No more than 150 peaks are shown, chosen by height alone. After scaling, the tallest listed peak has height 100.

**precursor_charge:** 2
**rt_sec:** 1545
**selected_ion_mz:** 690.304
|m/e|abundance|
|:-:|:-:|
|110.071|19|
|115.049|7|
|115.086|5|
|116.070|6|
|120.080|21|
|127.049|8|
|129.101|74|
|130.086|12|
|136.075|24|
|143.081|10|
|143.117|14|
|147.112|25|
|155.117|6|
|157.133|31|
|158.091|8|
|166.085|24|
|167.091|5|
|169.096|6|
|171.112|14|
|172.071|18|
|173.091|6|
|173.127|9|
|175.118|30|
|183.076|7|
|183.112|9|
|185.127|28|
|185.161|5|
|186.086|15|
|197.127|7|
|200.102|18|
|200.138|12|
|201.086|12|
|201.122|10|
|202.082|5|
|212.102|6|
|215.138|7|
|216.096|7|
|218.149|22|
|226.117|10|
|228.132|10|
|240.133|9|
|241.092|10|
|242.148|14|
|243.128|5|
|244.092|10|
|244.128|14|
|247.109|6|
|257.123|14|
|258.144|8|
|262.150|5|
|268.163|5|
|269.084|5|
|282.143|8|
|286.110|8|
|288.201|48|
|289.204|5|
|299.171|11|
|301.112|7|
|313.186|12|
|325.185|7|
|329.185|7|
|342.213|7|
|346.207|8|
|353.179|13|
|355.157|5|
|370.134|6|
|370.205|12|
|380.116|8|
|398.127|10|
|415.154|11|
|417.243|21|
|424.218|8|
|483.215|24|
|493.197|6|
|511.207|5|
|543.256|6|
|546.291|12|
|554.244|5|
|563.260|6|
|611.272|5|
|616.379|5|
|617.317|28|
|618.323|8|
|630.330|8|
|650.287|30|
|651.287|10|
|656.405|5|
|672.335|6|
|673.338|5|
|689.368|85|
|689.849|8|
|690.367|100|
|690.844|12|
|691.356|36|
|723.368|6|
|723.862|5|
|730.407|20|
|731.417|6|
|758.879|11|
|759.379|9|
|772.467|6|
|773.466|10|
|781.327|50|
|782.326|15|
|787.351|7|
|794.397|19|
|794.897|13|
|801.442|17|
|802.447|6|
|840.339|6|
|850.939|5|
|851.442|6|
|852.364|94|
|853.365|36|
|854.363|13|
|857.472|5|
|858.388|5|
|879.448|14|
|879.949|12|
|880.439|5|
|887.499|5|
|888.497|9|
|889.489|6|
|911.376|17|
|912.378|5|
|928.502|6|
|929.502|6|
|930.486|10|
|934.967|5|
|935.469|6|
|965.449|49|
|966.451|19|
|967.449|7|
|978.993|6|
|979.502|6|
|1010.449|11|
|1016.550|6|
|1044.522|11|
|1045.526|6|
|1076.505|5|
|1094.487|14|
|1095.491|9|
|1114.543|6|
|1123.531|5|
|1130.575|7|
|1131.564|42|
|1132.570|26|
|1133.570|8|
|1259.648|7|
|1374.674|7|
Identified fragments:
852.36	y7
781.33	y6
965.45	y8
288.20	y2
853.37	y7 isotope
175.12	y1
650.29	y5
966.45	y8 isotope
172.07	b3
782.33	y6 isotope
1094.49	y9
854.36	y7 2nd isotope
415.15	b5
398.13	b5-NH3
651.29	y5 isotope
1095.49	y9 isotope
286.11	b4
158.09	y1-NH3
967.45	y8 2nd isotope
115.05	b2
301.11	GNE internal
563.26	y4
289.20	y2 isotope
269.08	b4-NH3
511.21	b6-NH3
Call: GGGNELAMSC(cam)DIR (99%)
Molecular formula: C53H90N18O21S2 | Theoretical neutral mass: 1378.5969 Da | Matched intensity: 25% | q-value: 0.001 | Specificity: one end was not made by the enzyme | Order not fixed by the main ion series: C10-D11

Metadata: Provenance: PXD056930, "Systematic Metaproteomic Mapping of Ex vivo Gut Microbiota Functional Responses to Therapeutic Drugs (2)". Sample details: organism: human gut metagenome; material: feces (ex vivo cultured gut microbiota). Peptides were produced with trypsin as the protease. The measurements used Orbitrap Exploris 480 as the mass spectrometer and HCD for fragmentation.